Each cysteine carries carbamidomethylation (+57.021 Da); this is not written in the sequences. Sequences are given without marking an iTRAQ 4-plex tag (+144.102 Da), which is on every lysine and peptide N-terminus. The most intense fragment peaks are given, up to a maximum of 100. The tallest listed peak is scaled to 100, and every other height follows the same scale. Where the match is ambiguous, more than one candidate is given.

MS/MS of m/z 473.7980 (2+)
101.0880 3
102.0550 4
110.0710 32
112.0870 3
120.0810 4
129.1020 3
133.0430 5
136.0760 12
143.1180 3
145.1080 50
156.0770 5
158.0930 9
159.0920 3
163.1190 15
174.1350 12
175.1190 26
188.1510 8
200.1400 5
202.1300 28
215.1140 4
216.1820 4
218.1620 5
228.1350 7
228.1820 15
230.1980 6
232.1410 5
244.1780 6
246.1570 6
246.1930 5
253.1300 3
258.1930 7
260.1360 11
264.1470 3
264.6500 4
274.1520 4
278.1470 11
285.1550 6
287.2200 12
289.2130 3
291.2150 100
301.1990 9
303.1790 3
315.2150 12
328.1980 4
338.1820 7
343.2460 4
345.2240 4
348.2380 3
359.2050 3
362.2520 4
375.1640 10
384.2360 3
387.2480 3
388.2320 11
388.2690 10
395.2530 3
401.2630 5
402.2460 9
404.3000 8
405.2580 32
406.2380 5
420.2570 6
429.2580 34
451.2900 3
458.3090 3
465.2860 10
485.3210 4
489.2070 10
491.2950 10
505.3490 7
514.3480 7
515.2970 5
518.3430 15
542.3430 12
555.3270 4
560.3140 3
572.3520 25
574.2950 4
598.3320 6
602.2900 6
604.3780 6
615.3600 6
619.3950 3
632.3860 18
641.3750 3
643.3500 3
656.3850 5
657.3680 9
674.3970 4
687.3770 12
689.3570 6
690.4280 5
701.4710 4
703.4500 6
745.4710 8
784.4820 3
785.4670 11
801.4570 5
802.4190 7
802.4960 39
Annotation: 291.2150 is y1+ +K, 348.2380 is y2+ +G, 405.2580 is y3+ +G, 518.3430 is y4+ +L, 632.3860 is y6+ +GG, 258.1930 is b1+ +L, 315.2150 is b2+ +G, 429.2580 is b4+ +GG, 542.3430 is b5+ +L, 656.3850 is b7+ +GG, 387.2480 is y3-H2O+, 388.2320 is y3-NH3+, 615.3600 is y6-NH3+, 230.1980 is a1+, 287.2200 is a2+, 401.2630 is a4+, 514.3480 is a5+, 465.2860 is prec-NH3++, 228.1350 is int GGL, 285.1550 is int GGGL, 145.1080 is tag ion
Plausible peptides:
#1 LGGGLGGK | 0.99
Mass error: -3.9 ppm; Bond coverage: 6 of 7; Protein match: U11/U12 small nuclear ribonucleoprotein 35 kDa protein (Snrnp35, Q9D384); Protein positions: 140-147; Organism: Mus musculus; Observed mass: 945.581 Da; Order not fixed by the main ion series: none

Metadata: The sample under study is from Mus musculus. Recorded for this sample: material: sperm; itraq mix: Cmtm4 knockout and wild type. Cleavage enzyme: trypsin. The data come from Q Exactive.